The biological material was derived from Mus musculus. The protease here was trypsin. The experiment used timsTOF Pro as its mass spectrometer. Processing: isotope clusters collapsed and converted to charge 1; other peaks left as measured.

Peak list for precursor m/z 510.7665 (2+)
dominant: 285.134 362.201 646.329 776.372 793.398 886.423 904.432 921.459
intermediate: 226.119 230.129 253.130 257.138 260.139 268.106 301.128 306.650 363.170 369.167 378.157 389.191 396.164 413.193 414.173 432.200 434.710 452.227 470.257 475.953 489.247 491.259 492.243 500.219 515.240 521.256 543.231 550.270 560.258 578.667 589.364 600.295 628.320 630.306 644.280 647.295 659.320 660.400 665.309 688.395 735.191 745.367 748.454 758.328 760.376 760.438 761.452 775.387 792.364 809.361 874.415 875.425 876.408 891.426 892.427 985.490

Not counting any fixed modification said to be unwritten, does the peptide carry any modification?
No reportable modification.

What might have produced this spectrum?
#1 VQFHFTNK (firm)

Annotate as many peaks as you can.
257.138 → int. FH-CO
285.134 → int. FH
362.201 → y(3)
413.193 → int. QFH
432.200 → int. FHF
452.227 → y(7)-H2O++
491.259 → y(4)-H2O
492.243 → y(4)-NH3
560.258 → int. QFHF
628.320 → y(5)-H2O
646.329 → y(5)
659.320 → b(5)
760.376 → b(6)
775.387 → y(6)-H2O
776.372 → y(6)-NH3
793.398 → y(6)
874.415 → b(7)
904.432 → y(7)-NH3
921.459 → y(7)